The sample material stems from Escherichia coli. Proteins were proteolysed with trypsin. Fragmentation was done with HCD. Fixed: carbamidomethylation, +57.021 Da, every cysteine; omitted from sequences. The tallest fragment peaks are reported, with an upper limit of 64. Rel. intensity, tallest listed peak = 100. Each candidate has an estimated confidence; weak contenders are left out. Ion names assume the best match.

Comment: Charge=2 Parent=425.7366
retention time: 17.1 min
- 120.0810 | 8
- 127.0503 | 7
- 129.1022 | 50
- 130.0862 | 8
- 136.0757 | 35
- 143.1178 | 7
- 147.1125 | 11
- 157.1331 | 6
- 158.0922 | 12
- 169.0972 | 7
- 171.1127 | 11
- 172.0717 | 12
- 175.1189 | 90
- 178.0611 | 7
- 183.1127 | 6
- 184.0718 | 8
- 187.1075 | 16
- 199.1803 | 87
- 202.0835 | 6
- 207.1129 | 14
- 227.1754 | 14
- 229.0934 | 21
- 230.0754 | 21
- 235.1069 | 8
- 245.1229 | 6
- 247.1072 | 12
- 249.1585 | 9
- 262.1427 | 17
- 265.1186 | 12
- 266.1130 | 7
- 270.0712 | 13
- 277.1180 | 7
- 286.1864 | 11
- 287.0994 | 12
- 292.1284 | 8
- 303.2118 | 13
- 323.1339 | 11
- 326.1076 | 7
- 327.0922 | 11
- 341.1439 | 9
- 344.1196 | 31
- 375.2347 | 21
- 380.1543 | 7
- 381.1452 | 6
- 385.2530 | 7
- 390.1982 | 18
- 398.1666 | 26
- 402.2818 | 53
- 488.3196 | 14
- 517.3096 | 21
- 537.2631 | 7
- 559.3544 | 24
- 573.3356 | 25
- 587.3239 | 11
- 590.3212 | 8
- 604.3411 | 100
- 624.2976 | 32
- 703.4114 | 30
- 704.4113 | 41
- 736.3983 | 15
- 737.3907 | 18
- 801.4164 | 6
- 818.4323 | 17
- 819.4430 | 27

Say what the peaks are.
* 199.1803 = a2
* 129.1022 = y1-H2O
* 624.2976 = y6
* 390.1982 = y4
* 737.3907 = y7
* 262.1427 = y2
* 227.1754 = b2
* 147.1125 = y1
* 130.0862 = y1-NH3
* 120.0810 = Imm-F
* 537.2631 = y5

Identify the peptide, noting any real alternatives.
ILSFGADK [firm]

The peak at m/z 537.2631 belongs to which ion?
m/z 537.2631 corresponds to y5, i.e. the last 5 residues (FGADK), charge 1+.